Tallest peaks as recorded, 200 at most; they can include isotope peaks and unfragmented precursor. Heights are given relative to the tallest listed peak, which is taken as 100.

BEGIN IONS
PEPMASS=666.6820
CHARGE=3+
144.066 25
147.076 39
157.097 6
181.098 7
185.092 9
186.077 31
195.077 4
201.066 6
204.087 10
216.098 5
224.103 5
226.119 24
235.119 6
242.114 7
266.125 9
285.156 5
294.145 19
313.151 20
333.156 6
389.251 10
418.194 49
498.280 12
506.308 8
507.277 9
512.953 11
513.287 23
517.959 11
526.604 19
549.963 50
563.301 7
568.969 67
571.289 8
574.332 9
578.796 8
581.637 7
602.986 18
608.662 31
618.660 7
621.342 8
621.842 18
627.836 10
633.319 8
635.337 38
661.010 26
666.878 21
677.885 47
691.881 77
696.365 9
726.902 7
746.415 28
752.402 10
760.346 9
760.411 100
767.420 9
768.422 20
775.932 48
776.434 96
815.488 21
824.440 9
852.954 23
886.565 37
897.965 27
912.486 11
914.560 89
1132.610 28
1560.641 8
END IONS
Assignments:
147.076  y1
294.145  y2
333.156  y3-H2O
578.796  b9++
635.337  b10++
661.010  prec-NH3+++
691.881  b11++
760.411  b12++
824.440  b13++
852.954  b14++
Match: KEDRRYNPPIIHQGFQ, 90%
Chemical formula: C89H136N28O25 | Monoisotopic mass: 1997.0231 Da | Precursor error: +0.5 ppm | Explained intensity: 24% | Protein's organism: Mus musculus

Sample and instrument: No protease step here; the peptides were measured undigested. The mass spectrometer was Q Exactive.